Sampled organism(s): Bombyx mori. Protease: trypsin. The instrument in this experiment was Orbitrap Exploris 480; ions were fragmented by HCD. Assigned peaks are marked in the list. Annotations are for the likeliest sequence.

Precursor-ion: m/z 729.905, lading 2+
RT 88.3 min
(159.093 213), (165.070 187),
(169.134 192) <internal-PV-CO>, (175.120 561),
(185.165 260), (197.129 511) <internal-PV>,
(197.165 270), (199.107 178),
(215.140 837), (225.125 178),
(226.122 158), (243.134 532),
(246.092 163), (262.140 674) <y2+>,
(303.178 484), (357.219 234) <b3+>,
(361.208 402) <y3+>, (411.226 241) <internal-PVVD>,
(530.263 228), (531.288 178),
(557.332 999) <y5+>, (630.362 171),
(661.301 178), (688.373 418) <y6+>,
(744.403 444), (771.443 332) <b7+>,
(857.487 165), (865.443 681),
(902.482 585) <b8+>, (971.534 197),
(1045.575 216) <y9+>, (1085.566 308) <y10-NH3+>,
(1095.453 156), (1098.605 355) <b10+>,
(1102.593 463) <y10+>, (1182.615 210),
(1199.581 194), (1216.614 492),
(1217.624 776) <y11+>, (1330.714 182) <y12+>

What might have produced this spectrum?
KIDGPFIMPVVDK - 99%

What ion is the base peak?
The peak at m/z 557.332 comes from y5+, that is, the last 5 residues (PVVDK), charge 1+.